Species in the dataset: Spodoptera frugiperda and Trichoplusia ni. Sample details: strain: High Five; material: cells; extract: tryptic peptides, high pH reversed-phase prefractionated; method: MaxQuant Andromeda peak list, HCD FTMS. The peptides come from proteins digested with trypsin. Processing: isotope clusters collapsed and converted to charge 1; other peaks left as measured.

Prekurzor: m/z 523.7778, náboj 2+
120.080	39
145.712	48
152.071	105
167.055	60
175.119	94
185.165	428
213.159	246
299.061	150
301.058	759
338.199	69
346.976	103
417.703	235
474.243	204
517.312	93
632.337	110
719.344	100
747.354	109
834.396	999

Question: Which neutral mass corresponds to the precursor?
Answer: 1045.541 Da, obtained as 2 × (m/z − 1.00728).

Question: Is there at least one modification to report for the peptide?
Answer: Yes, report deamidation on N4.

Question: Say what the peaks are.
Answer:
y1	175.119
y4	517.312
y5	632.337
y6	747.354
y7	834.396
y7^2	417.703
y8^2	474.243
b2	213.159
a2	185.165

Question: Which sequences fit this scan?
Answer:
1. VLSN[Deamidated]DKVDR, 98%

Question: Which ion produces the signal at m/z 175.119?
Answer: The peak at m/z 175.119 is the ion y1, which here means the last residue (R), charge 1+.

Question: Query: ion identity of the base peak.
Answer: At m/z 834.396: y7, corresponding to the last 7 residues (SNDKVDR), charge 1+.

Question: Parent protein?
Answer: Pulmonary surfactant-associated protein B (LOC118265213, A0A9R0EA71, Spodoptera frugiperda), residues 903 to 911 (shared; other genes: 2).